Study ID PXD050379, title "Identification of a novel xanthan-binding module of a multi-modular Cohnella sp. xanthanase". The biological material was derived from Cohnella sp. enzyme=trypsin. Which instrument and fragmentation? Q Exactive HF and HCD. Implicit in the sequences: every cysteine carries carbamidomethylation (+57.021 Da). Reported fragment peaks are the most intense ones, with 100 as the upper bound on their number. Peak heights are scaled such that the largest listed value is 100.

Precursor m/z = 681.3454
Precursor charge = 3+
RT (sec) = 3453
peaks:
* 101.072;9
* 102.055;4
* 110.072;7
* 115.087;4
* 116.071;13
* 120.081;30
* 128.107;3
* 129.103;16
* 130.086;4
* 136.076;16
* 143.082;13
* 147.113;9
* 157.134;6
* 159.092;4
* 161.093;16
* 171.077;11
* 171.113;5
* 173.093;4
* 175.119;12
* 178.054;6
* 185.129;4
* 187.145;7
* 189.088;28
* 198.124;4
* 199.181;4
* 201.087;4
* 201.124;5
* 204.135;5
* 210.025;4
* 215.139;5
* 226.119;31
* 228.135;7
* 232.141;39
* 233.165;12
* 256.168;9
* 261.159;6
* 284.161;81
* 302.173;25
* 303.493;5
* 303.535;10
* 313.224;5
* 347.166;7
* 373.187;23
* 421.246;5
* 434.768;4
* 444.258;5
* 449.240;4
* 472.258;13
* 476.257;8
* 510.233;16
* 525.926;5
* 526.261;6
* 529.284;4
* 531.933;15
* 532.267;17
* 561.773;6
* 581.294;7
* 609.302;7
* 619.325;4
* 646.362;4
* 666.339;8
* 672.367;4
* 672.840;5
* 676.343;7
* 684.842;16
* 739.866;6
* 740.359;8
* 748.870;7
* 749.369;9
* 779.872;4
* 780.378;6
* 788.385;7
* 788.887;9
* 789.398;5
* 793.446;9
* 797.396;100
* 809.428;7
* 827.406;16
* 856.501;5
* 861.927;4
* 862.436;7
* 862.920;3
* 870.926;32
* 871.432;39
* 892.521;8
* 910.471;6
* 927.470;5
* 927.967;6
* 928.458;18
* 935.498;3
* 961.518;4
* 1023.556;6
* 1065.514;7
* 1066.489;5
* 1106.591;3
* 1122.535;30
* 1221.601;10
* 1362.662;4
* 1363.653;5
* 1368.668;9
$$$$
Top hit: STIFPQFVGHTFAVYDGR (99%)
Chemical formula: C96H136N24O26; Monoisotopic mass: 2041.0058 Da; Explained intensity: 71%; Backbone bonds with an ion: 15 of 17; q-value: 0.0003; Stretches of unproven order: S1-T2, F12-A13
Labelled peaks:
m/z 101.07: immonium Q
m/z 110.07: immonium H
m/z 120.08: immonium F
m/z 136.08: immonium Y
m/z 161.09: a2
m/z 171.08: b2-H2O
m/z 171.11: AV internal
m/z 175.12: y1
m/z 187.15: TI-CO internal
m/z 189.09: b2
m/z 198.12: PQ-CO internal
m/z 215.14: TI internal
m/z 226.12: PQ internal
m/z 232.14: y2
m/z 233.17: IF-CO internal
m/z 261.16: IF internal
m/z 284.16: b3-H2O
m/z 302.17: b3
m/z 347.17: y3
m/z 373.19: FPQ internal
m/z 421.25: a4
m/z 449.24: b4
m/z 472.26: PQFV internal
m/z 510.23: y4
m/z 561.77: y10^2+
m/z 609.30: y5
m/z 666.34: PQFVGH internal
m/z 672.84: b12-H2O^2+
m/z 684.84: y12^2+
m/z 739.87: y13-H2O^2+
m/z 740.36: y13-NH3^2+
m/z 748.87: y13^2+
m/z 749.37: y13^2+ M+1
m/z 788.39: y14-H2O^2+
m/z 788.89: y14-NH3^2+
m/z 797.40: y14^2+
m/z 827.41: y7
m/z 861.93: y15-H2O^2+
m/z 862.44: y15-H2O^2+ M+1
m/z 870.93: y15^2+
m/z 871.43: y15^2+ M+1
m/z 927.47: y16^2+
m/z 927.97: y16^2+ M+1
m/z 928.46: y8
m/z 1065.51: y9
m/z 1122.54: y10
m/z 1221.60: y11
m/z 1368.67: y12